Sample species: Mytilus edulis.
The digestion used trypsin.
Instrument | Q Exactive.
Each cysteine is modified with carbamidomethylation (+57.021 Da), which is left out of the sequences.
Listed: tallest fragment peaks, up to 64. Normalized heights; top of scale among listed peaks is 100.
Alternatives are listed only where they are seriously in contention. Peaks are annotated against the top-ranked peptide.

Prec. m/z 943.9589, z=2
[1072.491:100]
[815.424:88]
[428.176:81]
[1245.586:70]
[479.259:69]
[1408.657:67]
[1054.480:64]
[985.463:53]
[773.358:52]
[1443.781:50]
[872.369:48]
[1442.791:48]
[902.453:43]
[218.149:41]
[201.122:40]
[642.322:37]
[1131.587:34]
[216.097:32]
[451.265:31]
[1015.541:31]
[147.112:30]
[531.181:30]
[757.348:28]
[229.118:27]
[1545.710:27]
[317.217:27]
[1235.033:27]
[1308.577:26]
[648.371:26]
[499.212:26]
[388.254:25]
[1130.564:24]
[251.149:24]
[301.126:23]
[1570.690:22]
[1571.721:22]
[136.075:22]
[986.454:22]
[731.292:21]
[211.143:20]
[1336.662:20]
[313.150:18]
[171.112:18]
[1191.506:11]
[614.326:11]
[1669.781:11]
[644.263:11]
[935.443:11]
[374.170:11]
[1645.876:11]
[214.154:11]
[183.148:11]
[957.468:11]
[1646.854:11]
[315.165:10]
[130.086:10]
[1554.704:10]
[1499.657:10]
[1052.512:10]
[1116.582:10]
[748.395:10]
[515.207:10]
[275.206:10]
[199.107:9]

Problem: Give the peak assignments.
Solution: 130.086 (y1-NH3), 136.075 (imm. Y), 147.112 (y1), 171.112 (internal-AV), 199.107 (internal-PT), 201.122 (a2), 216.097 (internal-TN), 218.149 (y2), 229.118 (b2), 251.149 (internal-LH), 301.126 (internal-HY), 313.150 (internal-PTN), 317.217 (y3), 388.254 (y4), 428.176 (internal-PTND), 451.265 (a4), 479.259 (b4), 499.212 (internal-PTNDA), 531.181 (internal-HYDD), 614.326 (a5), 642.322 (b5), 757.348 (b6), 773.358 (y14++), 815.424 (y8), 872.369 (b7), 902.453 (y9), 935.443 (prec-NH3++), 957.468 (a8), 985.463 (b8), 1015.541 (y10), 1054.480 (b9-H2O), 1072.491 (b9), 1130.564 (y11), 1245.586 (y12), 1408.657 (y13), 1499.657 (b13), 1545.710 (y14), 1570.690 (b14), 1669.781 (b15)

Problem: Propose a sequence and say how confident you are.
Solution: DILHYDDLSPTNDAVAK - very high

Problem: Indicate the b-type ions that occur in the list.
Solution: b2, b4, b5, b6, b7, b8, b9, b13, b14 and b15.

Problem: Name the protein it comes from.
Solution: Uncharacterized protein (MEDL_33274, A0A8S3SI03), residues 122 to 138.

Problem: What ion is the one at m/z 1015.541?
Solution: Peak m/z 1015.541 -> y10: the last 10 residues (LSPTNDAVAK), charge 1+.